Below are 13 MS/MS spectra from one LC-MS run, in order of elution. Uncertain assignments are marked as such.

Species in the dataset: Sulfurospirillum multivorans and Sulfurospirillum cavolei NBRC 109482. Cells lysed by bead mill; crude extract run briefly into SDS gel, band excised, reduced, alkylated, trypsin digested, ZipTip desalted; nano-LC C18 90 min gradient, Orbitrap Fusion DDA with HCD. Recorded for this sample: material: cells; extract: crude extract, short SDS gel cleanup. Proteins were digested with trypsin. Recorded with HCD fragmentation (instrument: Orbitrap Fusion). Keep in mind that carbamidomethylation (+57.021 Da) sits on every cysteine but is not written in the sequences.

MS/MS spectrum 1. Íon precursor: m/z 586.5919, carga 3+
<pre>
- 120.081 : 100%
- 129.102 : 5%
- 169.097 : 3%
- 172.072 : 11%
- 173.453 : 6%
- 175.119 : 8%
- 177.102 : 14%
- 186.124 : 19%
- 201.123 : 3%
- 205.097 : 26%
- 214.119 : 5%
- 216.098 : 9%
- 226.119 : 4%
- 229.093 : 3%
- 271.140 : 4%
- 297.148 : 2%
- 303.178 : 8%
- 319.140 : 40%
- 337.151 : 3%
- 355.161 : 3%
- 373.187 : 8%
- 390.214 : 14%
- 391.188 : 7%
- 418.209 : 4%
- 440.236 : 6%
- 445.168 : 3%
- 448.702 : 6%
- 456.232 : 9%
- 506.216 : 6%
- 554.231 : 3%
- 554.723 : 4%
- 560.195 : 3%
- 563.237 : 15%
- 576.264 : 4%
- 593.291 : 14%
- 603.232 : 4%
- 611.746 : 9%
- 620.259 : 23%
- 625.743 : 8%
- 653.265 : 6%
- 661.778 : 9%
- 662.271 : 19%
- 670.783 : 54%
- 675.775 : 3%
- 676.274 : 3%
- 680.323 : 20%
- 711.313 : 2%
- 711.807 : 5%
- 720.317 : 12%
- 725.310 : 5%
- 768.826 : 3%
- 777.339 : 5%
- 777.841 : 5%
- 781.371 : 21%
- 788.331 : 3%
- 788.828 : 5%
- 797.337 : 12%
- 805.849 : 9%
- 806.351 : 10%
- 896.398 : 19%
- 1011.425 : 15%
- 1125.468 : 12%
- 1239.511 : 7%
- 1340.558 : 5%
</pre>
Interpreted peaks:
175.119  y_1
303.178  y_2
456.232  y_3
593.291  y_4
297.148  y_4++
680.323  y_5
781.371  y_6
391.188  y_6++
896.398  y_7
448.702  y_7++
1011.425  y_8
506.216  y_8++
1125.468  y_9
563.237  y_9++
1239.511  y_10
620.259  y_10++
1340.558  y_11
670.783  y_11++
720.317  y_12++
777.339  y_13++
805.849  y_14++
205.097  b_2
319.140  b_3
418.209  b_4
576.264  y_4-NH3
554.231  y_9-H2O++
554.723  y_9-NH3++
611.746  y_10-NH3++
661.778  y_11-H2O++
662.271  y_11-NH3++
711.313  y_12-H2O++
711.807  y_12-NH3++
768.826  y_13-NH3++
797.337  y_14-NH3++
177.102  a_2
390.214  a_4
172.072  internal GN
186.124  internal NV-CO
201.123  internal VT
214.119  internal NV
216.098  internal TN
229.093  internal NN
271.140  internal GNV
445.168  internal TNND
120.081  immonium F
777.841  y_13++ isotope
806.351  y_14++ isotope
Peptide matches:
* FGNVTNNDDTSHH(ox)QR: weak
* FGNVTNNDDTSH(ox)HQR: very weak

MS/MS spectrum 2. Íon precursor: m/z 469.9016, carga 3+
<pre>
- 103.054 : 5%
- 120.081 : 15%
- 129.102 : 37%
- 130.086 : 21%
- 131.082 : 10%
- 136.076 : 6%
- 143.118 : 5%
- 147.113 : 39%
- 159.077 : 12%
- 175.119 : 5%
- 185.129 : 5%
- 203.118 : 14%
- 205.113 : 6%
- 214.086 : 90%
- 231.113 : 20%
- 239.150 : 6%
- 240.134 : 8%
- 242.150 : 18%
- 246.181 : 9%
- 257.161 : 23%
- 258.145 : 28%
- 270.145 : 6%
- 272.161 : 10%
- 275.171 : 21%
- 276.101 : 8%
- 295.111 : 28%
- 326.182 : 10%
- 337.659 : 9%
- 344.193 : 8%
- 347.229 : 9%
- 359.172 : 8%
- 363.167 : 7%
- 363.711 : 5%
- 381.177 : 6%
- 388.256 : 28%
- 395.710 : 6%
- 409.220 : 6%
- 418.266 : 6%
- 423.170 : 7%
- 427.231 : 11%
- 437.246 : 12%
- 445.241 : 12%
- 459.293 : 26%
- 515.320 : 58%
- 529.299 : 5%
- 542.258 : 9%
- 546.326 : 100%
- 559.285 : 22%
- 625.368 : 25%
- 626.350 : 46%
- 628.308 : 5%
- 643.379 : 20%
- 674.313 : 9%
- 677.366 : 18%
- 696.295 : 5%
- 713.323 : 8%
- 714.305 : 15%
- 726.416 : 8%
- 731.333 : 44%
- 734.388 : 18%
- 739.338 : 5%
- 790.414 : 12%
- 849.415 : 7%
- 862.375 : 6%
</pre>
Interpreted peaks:
147.113  y_1
275.171  y_2
388.256  y_3
459.293  y_4
546.326  y_5
677.366  y_6
734.388  y_7
849.415  y_8
257.161  b_3
344.193  b_4
445.241  b_5
559.285  b_6
674.313  b_7
337.659  b_7++
731.333  b_8
862.375  b_9
129.102  y_1-H2O
130.086  y_1-NH3
258.145  y_2-NH3
529.299  y_5-NH3
239.150  b_3-H2O
240.134  b_3-NH3
120.081  b_3-H2O++
326.182  b_4-H2O
427.231  b_5-H2O
542.258  b_6-NH3
713.323  b_8-H2O
714.305  b_8-NH3
131.082  internal AS-CO
159.077  internal AS
185.129  internal AL
242.150  internal LQ
272.161  internal SAL
276.101  internal GMS
Peptide matches:
* KGASTNDGMSALQK: very strong

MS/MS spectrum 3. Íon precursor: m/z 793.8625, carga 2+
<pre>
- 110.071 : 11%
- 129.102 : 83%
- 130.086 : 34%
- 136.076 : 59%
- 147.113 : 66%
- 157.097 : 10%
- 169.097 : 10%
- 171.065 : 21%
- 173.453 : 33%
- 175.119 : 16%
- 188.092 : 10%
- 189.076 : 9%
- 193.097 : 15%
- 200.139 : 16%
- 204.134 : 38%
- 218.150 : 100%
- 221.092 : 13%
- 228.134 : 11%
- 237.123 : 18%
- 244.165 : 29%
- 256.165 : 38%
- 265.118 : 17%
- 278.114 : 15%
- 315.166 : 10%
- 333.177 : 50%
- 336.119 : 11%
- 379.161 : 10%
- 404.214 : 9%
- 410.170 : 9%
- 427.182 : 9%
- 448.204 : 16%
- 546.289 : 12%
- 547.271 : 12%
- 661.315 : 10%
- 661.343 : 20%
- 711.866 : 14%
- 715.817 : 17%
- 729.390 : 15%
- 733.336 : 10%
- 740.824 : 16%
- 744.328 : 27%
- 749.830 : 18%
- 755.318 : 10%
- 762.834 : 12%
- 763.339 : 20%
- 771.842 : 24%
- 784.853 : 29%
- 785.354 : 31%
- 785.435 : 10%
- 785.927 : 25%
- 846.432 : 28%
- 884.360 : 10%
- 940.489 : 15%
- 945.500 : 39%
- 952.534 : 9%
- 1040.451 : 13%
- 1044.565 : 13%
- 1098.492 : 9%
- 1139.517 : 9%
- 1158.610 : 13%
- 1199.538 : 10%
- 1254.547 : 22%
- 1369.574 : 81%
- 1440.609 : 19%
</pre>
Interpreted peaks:
147.113  y_1
218.150  y_2
333.177  y_3
448.204  y_4
547.271  y_5
733.336  y_7
884.360  y_8
1098.492  y_10
1199.538  y_11
715.817  y_14++
744.328  y_15++
157.097  b_2
1040.451  b_11
1139.517  b_12
1254.547  b_13
1369.574  b_14
1440.609  b_15
130.086  y_1-NH3
200.139  y_2-H2O
315.166  y_3-H2O
129.102  a_2
784.853  p-H2O++
785.354  p-NH3++
237.123  internal LE(na)-CO
265.118  internal LE(na)
Peptide matches:
* VGSGSTTLEGEVDDAK plus a sodium ion in place of a proton (+21.982 Da), site not determined: strong

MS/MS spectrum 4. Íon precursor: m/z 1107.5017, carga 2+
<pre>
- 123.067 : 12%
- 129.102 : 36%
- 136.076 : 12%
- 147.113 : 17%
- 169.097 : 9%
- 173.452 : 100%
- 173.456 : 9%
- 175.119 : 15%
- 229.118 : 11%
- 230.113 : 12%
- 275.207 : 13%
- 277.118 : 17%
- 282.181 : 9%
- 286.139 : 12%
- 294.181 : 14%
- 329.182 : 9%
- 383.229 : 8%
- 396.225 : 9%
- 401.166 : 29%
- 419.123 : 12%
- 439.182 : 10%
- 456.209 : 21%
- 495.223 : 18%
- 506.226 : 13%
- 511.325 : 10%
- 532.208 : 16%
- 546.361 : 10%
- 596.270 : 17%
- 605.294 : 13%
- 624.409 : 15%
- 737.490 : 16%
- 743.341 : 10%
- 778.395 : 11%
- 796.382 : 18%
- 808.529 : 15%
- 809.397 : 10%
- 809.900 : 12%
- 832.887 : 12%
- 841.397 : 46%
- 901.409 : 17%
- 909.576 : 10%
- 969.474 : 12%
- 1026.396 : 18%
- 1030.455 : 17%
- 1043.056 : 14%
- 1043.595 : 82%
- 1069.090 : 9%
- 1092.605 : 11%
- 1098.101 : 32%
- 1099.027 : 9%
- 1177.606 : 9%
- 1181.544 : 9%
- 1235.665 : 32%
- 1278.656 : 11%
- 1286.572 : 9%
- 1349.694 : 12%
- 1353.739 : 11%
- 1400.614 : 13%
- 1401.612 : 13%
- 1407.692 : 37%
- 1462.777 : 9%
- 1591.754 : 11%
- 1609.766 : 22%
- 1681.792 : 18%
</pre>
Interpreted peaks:
147.113  y_1
495.223  y_4
596.270  y_5
743.341  y_6
901.409  y_8
1030.455  y_9
1286.572  y_11
1400.614  y_12
1681.792  y_15
841.397  y_15++
286.139  b_3
401.166  b_4
532.208  b_5
129.102  y_1-H2O
809.397  y_15-CH4SO++
832.887  y_15-NH3++
282.181  internal PAL
396.225  internal PALN
809.900  y_15-CH4SO++ isotope
1401.612  y_12 isotope
Peptide matches:
* GDLDMPALNQQEGTFTSM(ox)NK selected as M+1: very strong

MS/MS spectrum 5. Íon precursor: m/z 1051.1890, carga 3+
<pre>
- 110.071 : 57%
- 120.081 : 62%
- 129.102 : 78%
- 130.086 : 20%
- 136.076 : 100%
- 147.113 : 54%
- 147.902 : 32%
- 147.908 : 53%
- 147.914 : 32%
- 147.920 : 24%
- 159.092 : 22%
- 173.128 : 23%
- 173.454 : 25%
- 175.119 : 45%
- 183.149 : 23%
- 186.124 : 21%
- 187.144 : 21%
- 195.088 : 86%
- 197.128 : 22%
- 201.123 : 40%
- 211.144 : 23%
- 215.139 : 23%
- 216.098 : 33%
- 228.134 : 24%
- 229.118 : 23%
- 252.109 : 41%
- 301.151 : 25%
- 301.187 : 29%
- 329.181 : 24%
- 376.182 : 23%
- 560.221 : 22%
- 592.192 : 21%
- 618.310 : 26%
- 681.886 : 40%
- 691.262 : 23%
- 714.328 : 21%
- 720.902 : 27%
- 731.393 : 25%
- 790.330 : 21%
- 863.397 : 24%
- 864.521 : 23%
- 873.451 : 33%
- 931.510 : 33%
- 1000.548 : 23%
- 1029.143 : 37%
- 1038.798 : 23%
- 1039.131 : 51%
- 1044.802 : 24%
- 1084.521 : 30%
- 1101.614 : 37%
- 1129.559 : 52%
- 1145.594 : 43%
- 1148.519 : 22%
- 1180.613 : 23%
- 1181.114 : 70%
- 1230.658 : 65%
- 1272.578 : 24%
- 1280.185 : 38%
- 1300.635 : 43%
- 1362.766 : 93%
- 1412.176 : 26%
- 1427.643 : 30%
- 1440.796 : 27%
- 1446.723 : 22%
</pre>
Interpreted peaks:
147.113  y_1
376.182  y_3
618.310  y_5
731.393  y_6
931.510  y_8
1101.614  y_10
1230.658  y_11
1440.796  y_13
720.902  y_13++
1000.548  y_19++
1180.613  y_23++
592.192  b_5
691.262  b_6
790.330  b_7
129.102  y_1-H2O
130.086  y_1-NH3
301.151  internal DGK
301.187  internal KAT
1181.114  y_23++ isotope
Peptide matches:
* MDSEEVVASSDGKATTTPIEGLSLLEINDK selected as M+2: strong

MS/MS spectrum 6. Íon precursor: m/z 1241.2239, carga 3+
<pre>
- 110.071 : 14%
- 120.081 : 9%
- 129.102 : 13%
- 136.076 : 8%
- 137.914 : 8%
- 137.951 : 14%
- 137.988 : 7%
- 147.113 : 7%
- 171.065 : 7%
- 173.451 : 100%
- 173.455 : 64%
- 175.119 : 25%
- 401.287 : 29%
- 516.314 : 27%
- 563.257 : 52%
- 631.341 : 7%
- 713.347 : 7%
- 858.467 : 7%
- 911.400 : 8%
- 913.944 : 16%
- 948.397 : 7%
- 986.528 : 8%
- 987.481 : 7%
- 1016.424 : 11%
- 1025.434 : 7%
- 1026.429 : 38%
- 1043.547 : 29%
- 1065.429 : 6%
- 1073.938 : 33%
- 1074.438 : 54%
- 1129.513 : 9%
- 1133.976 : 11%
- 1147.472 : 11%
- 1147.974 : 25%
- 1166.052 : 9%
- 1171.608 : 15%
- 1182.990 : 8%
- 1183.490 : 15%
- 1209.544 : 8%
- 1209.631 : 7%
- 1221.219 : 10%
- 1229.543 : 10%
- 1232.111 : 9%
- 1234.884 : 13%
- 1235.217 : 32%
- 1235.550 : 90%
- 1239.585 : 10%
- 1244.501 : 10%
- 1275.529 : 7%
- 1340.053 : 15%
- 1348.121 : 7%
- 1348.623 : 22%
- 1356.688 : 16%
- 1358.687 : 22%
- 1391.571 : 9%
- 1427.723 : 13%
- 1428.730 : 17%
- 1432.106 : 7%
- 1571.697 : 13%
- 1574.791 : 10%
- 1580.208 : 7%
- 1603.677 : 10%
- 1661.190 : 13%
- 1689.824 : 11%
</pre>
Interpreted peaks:
175.119  y_1
401.287  y_3
516.314  y_4
631.341  y_5
858.467  y_7
986.528  y_9
1043.547  y_10
1171.608  y_11
1356.688  y_13
1427.723  y_14
1574.791  y_15
1689.824  y_16
913.944  y_17++
987.481  y_18++
1348.121  y_25++
563.257  b_4
911.400  b_7
1026.429  b_8
1244.501  b_10
1391.571  b_11
1016.424  b_17++
1073.938  b_18++
1147.472  b_19++
1182.990  b_20++
1275.529  b_22++
1432.106  b_26++
1065.429  b_18-NH3++
1234.884  p-H2O+++
1235.217  p-NH3+++
110.071  immonium H
120.081  immonium F
136.076  immonium Y
1074.438  b_18++ isotope
1147.974  b_19++ isotope
1183.490  b_20++ isotope
1235.550  p-NH3+++ isotope
1348.623  y_25++ isotope
1428.730  y_14 isotope
Peptide matches:
* RQYDQYGDSMFGGQNFHDFANAQGGANLDDILR selected as M+1: strong

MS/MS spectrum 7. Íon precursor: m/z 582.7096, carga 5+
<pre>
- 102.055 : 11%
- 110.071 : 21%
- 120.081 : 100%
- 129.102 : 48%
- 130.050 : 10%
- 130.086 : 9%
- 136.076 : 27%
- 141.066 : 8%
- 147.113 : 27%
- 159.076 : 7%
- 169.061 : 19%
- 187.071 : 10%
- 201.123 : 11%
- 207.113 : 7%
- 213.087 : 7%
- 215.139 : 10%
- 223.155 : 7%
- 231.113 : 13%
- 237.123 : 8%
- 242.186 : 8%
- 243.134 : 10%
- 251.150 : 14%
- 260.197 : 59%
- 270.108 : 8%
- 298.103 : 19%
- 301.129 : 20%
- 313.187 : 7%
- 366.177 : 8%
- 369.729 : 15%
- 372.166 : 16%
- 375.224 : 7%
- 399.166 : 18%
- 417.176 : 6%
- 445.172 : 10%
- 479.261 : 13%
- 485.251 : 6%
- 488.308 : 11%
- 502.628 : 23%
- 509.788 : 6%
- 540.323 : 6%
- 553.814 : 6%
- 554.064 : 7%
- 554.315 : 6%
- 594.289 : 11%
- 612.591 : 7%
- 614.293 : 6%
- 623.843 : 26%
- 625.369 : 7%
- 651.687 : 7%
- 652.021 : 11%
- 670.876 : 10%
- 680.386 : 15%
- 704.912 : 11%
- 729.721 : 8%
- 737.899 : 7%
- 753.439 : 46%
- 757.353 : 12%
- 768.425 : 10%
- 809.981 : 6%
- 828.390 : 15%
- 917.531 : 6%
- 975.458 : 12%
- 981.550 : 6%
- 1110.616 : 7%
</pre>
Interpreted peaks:
147.113  y_1
260.197  y_2
375.224  y_3
488.308  y_4
625.369  y_5
313.187  y_5++
369.729  y_6++
1110.616  y_9
704.912  y_12++
753.439  y_13++
502.628  y_13+++
809.981  y_14++
540.323  y_14+++
981.550  y_17++
187.071  b_2
129.102  y_1-H2O
130.086  y_1-NH3
242.186  y_2-H2O
169.061  b_2-H2O
298.103  b_3-H2O
445.172  b_4-H2O
102.055  a_1
159.076  a_2
215.139  internal IE-CO
223.155  internal HI-CO
243.134  internal IE
251.150  internal HI
301.129  internal YH
366.177  internal DIH
372.166  internal AYH
479.261  internal HIEV
485.251  internal AYHI
110.071  immonium H
120.081  immonium F
136.076  immonium Y
Peptide matches:
* EGEFAYHIEVDLPGIKKEDIHIDLK selected as M+1: very strong

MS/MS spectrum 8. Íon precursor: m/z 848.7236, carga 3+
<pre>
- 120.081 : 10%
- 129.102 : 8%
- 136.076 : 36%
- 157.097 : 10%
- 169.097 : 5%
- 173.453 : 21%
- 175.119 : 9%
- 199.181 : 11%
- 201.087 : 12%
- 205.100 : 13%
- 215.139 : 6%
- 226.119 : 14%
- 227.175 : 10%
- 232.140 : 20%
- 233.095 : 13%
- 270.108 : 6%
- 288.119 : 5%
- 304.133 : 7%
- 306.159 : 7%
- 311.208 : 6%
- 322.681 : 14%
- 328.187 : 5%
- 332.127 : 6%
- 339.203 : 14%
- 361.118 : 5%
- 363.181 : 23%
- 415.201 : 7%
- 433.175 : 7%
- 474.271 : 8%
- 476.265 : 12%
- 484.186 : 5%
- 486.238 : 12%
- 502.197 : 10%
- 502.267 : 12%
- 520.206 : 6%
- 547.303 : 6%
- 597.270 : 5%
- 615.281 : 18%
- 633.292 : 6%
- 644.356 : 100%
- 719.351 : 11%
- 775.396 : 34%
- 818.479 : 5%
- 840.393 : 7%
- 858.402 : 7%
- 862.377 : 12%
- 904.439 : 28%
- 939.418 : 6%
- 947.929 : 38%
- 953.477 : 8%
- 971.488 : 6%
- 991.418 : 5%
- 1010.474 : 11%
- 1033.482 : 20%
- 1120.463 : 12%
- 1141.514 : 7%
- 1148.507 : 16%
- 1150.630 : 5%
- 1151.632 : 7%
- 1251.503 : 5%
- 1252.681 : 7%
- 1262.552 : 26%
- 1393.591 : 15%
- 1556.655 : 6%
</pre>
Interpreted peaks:
175.119  y_1
232.140  y_2
363.181  y_3
476.265  y_4
547.303  y_5
644.356  y_6
322.681  y_6++
775.396  y_7
904.439  y_8
1033.482  y_9
1148.507  y_10
1262.552  y_11
233.095  b_2
304.133  b_3
433.175  b_4
520.206  b_5
633.292  b_6
858.402  b_9
971.488  b_10
502.197  b_5-H2O
615.281  b_6-H2O
840.393  b_9-H2O
953.477  b_10-H2O
205.100  a_2
169.097  internal PA
201.087  internal AE
226.119  internal PGA
270.108  internal AES-H2O
288.119  internal AES
332.127  internal MAE
339.203  internal IPGA
502.267  internal PGALY
136.076  immonium Y
Peptide matches:
* TMAESIPGALYM(ox)NDEEMPALMGR selected as M+1: strong

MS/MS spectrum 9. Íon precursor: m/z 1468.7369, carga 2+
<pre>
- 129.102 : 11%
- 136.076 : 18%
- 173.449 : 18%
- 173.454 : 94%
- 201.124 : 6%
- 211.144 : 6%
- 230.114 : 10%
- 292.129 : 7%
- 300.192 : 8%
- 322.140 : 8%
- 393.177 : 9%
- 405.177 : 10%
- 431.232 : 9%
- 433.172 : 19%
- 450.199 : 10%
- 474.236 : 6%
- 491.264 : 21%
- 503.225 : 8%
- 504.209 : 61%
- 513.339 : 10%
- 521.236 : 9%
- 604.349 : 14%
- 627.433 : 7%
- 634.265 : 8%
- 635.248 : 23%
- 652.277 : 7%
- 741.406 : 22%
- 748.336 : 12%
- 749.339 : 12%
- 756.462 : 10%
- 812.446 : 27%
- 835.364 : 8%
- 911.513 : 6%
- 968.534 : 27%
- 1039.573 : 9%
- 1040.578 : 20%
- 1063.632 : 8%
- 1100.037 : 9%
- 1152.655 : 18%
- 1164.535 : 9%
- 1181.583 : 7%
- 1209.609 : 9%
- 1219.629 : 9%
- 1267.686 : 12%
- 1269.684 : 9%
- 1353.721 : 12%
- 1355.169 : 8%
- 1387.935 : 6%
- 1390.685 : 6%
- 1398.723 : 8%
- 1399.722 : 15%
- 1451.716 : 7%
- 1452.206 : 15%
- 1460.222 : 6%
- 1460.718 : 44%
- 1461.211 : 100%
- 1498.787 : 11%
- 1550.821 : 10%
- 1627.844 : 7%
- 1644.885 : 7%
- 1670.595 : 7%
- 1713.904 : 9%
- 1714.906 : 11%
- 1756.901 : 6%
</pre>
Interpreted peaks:
491.264  y_4
604.349  y_5
741.406  y_6
812.446  y_7
911.513  y_8
968.534  y_9
1039.573  y_10
1152.655  y_11
1267.686  y_12
1398.723  y_13
230.114  b_2
450.199  b_4
521.236  b_5
652.277  b_6
129.102  y_1-H2O
474.236  y_4-NH3
433.172  b_4-NH3
503.225  b_5-H2O
504.209  b_5-NH3
634.265  b_6-H2O
635.248  b_6-NH3
748.336  b_7-NH3
835.364  b_8-NH3
1164.535  b_12-H2O
292.129  internal GYA
322.140  internal TGY
393.177  internal TGYA
136.076  immonium Y
749.339  b_7-NH3 isotope
1040.578  y_10 isotope
1399.722  y_13 isotope
Peptide matches:
* QTGYAMLSSGSVQQVMDLAGVAHLCAIK selected as M+1: very strong

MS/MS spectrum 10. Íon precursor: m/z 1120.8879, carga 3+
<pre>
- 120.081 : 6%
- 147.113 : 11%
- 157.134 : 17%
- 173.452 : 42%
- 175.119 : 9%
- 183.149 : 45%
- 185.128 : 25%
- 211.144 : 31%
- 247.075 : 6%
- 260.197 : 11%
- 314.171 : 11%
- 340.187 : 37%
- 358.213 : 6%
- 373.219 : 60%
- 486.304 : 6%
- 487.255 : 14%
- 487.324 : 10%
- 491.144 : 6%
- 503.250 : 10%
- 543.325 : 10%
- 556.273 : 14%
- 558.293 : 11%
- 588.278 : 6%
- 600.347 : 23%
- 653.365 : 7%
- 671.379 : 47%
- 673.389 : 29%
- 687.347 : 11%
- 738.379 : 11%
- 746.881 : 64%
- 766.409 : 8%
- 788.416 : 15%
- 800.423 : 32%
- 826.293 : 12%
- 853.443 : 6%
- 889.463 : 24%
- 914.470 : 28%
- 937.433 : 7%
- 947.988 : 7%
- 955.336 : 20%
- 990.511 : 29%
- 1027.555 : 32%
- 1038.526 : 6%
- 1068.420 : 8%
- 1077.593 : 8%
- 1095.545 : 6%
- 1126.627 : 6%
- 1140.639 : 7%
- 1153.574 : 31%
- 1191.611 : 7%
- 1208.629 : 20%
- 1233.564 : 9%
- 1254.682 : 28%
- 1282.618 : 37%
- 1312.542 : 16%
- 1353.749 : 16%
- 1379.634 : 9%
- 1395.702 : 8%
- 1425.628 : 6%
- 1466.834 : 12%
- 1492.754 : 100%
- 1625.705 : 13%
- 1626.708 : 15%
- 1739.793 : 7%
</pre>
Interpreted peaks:
147.113  y_1
260.197  y_2
487.324  y_4
673.389  y_6
788.416  y_7
889.463  y_8
990.511  y_9
1153.574  y_10
1282.618  y_11
1395.702  y_12
1492.754  y_13
746.881  y_13++
185.128  b_2
314.171  b_3
558.293  b_5
671.379  b_6
800.423  b_7
1379.634  b_12
653.365  b_6-H2O
157.134  a_2
183.149  internal IP-CO
211.144  internal IP
340.187  internal LEP
358.213  internal PFI
487.255  internal LEPF
503.250  internal PIEY
120.081  immonium F
Peptide matches:
* ALEPFIESTFDEM(ox)DLIPIEYTTDGENILK selected as M+1: strong

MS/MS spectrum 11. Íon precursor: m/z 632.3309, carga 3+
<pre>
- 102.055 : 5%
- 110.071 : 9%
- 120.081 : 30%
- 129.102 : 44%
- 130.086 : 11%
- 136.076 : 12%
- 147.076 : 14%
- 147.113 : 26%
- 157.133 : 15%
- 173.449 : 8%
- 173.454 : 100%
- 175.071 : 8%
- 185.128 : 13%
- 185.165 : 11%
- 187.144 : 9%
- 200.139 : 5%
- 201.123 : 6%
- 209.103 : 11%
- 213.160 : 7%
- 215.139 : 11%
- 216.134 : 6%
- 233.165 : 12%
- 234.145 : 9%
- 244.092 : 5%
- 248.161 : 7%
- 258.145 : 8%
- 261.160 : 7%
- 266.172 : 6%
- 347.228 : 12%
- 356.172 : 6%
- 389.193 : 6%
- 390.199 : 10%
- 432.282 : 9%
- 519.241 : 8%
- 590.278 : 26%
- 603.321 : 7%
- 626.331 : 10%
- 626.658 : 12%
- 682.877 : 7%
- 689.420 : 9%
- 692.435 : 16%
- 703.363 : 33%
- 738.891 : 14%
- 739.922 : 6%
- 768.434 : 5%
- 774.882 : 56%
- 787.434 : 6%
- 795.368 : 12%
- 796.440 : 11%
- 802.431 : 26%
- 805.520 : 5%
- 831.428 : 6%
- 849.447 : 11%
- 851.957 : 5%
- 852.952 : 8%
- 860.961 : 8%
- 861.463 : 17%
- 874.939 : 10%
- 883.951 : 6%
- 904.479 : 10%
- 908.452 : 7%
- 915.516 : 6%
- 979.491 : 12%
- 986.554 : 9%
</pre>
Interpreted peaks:
147.113  y_1
234.145  y_2
347.228  y_3
626.331  y_11++
682.877  y_12++
796.440  y_14++
860.961  y_15++
904.479  y_16++
603.321  y_16+++
175.071  b_2
129.102  y_1-H2O
130.086  y_1-NH3
216.134  y_2-H2O
787.434  y_14-H2O++
851.957  y_15-H2O++
147.076  a_2
626.658  p-NH3+++
102.055  immonium E
Peptide matches:
* SSENLLAIINNILDLSK and a calcium ion in place of two protons (+37.947 Da), position not fixed by the fragments: strong

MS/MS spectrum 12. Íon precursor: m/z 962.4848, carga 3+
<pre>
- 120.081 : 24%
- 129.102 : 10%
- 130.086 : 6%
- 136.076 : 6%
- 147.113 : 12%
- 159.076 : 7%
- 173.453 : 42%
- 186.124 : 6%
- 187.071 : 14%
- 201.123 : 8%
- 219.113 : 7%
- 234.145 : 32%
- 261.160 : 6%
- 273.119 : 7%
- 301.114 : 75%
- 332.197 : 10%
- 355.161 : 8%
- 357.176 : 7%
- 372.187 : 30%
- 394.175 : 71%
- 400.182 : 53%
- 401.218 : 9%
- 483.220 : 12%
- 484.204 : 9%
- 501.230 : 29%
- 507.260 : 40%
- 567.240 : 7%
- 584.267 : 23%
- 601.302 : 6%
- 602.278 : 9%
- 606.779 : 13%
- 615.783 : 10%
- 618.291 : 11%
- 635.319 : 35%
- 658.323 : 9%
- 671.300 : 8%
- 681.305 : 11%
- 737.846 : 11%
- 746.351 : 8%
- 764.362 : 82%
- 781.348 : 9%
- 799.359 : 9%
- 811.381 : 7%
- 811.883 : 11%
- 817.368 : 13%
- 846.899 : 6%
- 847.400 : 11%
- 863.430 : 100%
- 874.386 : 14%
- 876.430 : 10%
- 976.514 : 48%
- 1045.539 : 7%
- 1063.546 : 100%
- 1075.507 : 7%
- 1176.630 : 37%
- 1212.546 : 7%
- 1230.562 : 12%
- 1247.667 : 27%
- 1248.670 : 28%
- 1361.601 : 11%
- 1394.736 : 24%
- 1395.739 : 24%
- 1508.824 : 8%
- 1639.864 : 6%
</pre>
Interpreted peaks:
147.113  y_1
234.145  y_2
394.175  y_3
507.260  y_4
635.319  y_5
764.362  y_6
863.430  y_7
976.514  y_8
1063.546  y_9
1176.630  y_10
1247.667  y_11
1394.736  y_12
187.071  b_2
301.114  b_3
400.182  b_4
501.230  b_5
602.278  b_6
817.368  b_8
874.386  b_9
1230.562  b_13
129.102  y_1-H2O
130.086  y_1-NH3
618.291  y_5-NH3
746.351  y_6-H2O
1045.539  y_9-H2O
483.220  b_5-H2O
484.204  b_5-NH3
584.267  b_6-H2O
671.300  b_7-H2O
799.359  b_8-H2O
1212.546  b_13-H2O
159.076  a_2
273.119  a_3
372.187  a_4
201.123  internal VT
219.113  internal FA
261.160  internal LF
332.197  internal LFA
357.176  internal VEQ
120.081  immonium F
1248.670  y_11 isotope
1395.739  y_12 isotope
Peptide matches:
* DANVTTSQGPSTAM(ox)LFALSLVEQLCSK selected as M+1: strong

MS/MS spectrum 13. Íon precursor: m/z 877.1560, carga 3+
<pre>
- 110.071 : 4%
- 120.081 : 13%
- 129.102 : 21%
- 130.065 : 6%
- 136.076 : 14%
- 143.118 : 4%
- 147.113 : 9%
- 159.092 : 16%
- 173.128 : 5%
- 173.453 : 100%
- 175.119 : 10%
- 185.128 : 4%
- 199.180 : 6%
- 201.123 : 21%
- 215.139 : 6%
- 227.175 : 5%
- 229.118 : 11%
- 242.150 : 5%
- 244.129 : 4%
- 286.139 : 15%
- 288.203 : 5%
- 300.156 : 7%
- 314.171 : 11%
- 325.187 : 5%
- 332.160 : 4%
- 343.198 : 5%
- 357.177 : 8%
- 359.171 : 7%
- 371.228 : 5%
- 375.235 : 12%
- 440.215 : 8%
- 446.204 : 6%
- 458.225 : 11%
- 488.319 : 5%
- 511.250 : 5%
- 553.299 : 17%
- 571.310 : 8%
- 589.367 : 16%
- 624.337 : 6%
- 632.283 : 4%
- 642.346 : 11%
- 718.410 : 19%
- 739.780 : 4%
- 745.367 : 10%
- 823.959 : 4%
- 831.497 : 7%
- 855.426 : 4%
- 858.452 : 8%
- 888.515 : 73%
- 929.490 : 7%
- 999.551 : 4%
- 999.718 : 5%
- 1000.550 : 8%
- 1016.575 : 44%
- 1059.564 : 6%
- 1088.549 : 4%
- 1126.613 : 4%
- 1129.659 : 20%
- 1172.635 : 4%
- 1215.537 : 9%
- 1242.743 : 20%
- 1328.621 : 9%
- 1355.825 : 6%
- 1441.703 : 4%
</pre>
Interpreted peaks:
175.119  y_1
288.203  y_2
375.235  y_3
488.319  y_4
589.367  y_5
718.410  y_6
831.497  y_7
888.515  y_8
1016.575  y_9
1129.659  y_10
1242.743  y_11
1355.825  y_12
229.118  b_2
286.139  b_3
357.177  b_4
458.225  b_5
571.310  b_6
642.346  b_7
999.551  y_9-NH3
440.215  b_5-H2O
553.299  b_6-H2O
624.337  b_7-H2O
201.123  a_2
185.128  internal IA
199.180  internal LL-CO
215.139  internal TI
227.175  internal LL
242.150  internal IQ
300.156  internal GLE
343.198  internal IGAT
359.171  internal PFN
446.204  internal PFNS
632.283  internal PFNSW
745.367  internal PFNSWL
120.081  immonium F
159.092  immonium W
1000.550  y_9-NH3 isotope
Peptide matches:
* DIGATIAPFNSWLLIQGLETLSLR selected as M+1: very strong